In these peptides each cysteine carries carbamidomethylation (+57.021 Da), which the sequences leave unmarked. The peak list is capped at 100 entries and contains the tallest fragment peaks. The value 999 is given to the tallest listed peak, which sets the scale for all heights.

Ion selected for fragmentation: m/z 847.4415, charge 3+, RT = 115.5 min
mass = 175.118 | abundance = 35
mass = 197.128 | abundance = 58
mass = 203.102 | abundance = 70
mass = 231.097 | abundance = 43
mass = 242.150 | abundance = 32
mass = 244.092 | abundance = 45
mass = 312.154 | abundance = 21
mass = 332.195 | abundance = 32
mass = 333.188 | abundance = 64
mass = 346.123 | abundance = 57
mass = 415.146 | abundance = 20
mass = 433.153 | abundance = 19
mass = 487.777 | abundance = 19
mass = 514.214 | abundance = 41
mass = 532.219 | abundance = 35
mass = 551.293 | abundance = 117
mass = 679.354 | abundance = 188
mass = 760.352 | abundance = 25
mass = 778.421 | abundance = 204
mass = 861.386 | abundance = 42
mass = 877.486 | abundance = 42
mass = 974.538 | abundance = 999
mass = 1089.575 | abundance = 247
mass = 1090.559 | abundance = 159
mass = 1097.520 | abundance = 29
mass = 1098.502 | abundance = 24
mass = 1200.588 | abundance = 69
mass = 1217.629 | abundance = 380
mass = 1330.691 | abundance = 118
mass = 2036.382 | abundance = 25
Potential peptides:
1) TEDSVVFTFALIQDPVVQFASAR: 99%
Mass error: +2.7 ppm
Explained intensity: 94%
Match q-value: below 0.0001
Protein: Glutaminase A (SMACR_02525, A0A8S8ZQD4)
Neutral mass: 2539.303 Da
Stretches of unproven order: T1-E2, V6-A10, F19-A20, S21-A22
Fragment ions:
- 175.118: y1
- 197.128: int(PV)
- 203.102: a2
- 231.097: b2
- 242.150: int(IQ)
- 244.092: int(QD)
- 312.154: int(DPV)
- 332.195: int(FAL)
- 333.188: y3
- 346.123: b3
- 415.146: b4-H2O
- 433.153: b4
- 487.777: y9^2
- 514.214: b5-H2O
- 532.219: b5
- 551.293: y5
- 679.354: y6
- 760.352: b7-H2O
- 778.421: y7
- 861.386: b8-H2O
- 877.486: y8
- 974.538: y9
- 1089.575: y10
- 1097.520: b10
- 1200.588: y11-NH3
- 1217.629: y11
- 1330.691: y12

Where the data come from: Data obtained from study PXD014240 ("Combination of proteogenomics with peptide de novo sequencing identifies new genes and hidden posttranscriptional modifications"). The sample was prepared from Sordaria macrospora. The sample: strain: R19027 (wild type); genotype: wild type; genome: PRJNA391581; material: mycelium; time: 7 days; medium: BMM liquid medium; method: trypsin digestion, pH 8. Proteins were subjected to digestion with trypsin.